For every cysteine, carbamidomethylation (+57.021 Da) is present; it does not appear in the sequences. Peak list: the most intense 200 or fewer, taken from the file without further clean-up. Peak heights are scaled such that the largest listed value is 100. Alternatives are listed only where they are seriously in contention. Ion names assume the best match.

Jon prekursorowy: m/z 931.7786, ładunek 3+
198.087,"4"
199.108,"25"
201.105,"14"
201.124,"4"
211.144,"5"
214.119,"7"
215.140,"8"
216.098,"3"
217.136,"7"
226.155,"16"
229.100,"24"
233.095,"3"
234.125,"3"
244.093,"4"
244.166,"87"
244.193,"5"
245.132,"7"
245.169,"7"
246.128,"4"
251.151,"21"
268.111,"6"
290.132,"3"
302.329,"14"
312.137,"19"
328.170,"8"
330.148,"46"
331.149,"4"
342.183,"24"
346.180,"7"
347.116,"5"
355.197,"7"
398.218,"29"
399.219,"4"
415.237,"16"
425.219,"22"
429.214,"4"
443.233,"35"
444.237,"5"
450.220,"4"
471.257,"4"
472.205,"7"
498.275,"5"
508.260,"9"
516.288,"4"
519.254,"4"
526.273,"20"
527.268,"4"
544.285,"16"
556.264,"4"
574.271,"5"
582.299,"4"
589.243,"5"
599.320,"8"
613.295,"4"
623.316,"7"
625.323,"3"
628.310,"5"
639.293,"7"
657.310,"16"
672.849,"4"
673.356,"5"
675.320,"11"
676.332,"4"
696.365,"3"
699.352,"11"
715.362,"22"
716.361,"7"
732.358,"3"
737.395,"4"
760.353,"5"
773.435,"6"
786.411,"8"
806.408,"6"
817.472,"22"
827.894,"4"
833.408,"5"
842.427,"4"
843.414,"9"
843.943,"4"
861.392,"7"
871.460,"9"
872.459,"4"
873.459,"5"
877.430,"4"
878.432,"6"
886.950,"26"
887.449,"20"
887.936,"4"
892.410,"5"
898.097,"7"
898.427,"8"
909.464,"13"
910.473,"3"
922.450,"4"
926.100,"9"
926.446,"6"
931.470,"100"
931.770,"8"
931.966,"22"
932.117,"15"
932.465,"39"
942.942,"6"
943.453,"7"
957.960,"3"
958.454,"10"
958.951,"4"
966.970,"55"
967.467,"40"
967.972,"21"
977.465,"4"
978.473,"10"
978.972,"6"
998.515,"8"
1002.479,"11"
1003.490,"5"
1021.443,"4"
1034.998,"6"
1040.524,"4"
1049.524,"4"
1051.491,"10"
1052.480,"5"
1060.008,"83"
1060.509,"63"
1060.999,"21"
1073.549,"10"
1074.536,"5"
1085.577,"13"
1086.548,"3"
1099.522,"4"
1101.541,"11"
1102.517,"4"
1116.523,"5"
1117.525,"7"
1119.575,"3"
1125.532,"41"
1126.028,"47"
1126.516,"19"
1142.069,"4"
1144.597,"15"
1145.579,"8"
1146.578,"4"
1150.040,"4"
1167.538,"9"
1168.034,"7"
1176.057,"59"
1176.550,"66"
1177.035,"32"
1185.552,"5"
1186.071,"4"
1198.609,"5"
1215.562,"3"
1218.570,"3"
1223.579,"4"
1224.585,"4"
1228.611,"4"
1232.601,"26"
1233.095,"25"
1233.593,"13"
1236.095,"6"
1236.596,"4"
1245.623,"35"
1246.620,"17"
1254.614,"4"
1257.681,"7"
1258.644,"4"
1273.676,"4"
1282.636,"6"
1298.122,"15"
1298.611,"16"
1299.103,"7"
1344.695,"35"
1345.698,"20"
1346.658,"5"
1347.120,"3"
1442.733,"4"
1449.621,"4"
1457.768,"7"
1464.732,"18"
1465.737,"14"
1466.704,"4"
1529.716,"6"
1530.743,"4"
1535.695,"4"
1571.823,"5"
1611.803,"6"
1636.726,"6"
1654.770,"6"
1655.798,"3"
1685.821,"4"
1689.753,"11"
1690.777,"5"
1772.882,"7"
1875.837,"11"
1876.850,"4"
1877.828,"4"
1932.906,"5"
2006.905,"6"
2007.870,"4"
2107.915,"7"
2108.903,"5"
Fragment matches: 244.166 = y2, 715.362 = y7, 871.460 = y8, 1085.577 = y10, 1245.623 = y11, 623.316 = y11^2+, 1344.695 = y12, 672.849 = y12^2+, 1457.768 = y13, 1571.823 = y14, 786.411 = y14^2+, 1772.882 = y16, 886.950 = y16^2+, 1932.906 = y17, 966.970 = y17^2+, 1060.008 = y18^2+, 1125.532 = y19^2+, 1176.057 = y20^2+, 1232.601 = y21^2+, 1298.122 = y22^2+, 1346.658 = y23^2+, 898.097 = y23^3+, 199.108 = b2, 330.148 = b3, 443.233 = b4, 544.285 = b5, 675.320 = b6, 861.392 = b7, 1021.443 = b8, 1449.621 = b12, 226.155 = y2-H2O, 355.197 = y3-H2O, 1228.611 = y11-NH3, 878.432 = y16-NH3^2+, 957.960 = y17-H2O^2+, 958.454 = y17-NH3^2+, 1051.491 = y18-NH3^2+, 1116.523 = y19-H2O^2+, 1167.538 = y20-NH3^2+, 1223.579 = y21-H2O^2+, 312.137 = b3-H2O, 425.219 = b4-H2O, 526.273 = b5-H2O, 657.310 = b6-H2O, 415.237 = a4, 516.288 = a5, 833.408 = a7, 926.100 = parent-NH3^3+, 201.105 = internal PM-CO, 215.140 = internal LT, 217.136 = internal ML-CO, 229.100 = internal PM, 233.095 = internal TM, 245.132 = internal ML, 328.170 = internal MLT-H2O, 342.183 = internal PML, 346.180 = internal MLT, 347.116 = internal WC, 472.205 = internal PSGTE, 574.271 = internal PMLTM, 760.353 = internal PMLTMW, 245.169 = y2 isotope, 331.149 = b3 isotope, 444.237 = b4 isotope, 673.356 = y12^2+ isotope, 716.361 = y7 isotope, 872.459 = y8 isotope, 887.449 = y16^2+ isotope, 898.427 = y23^3+ isotope, 958.951 = y17-NH3^2+ isotope, 967.467 = y17^2+ isotope, 967.972 = y17^2+ 2nd isotope, 1060.509 = y18^2+ isotope, 1126.028 = y19^2+ isotope, 1168.034 = y20-NH3^2+ isotope, 1176.550 = y20^2+ isotope, 1233.095 = y21^2+ isotope, 1233.593 = y21^2+ 2nd isotope, 1246.620 = y11 isotope, 1345.698 = y12 isotope
Top candidate: TPMLTMWCSNNIVCTLRPSGTEPK
ID confidence: secure
Alternative assignments: none close
Elemental formula: C118H193N33O37S4
Calculated monoisotopic mass: 2792.3118 Da
Share of listed intensity explained: 60%
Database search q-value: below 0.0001
Measured neutral mass: 2792.314 Da
Residues the ladder does not order: S9-N10, T15-L16, P18-E22, P23-K24

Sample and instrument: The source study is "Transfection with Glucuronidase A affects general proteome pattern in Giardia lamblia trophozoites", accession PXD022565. Sampled organism(s): Giardia duodenalis assemblage B. enzyme=trypsin. The mass spectrometer used was Q Exactive HF, with HCD as the fragmentation method.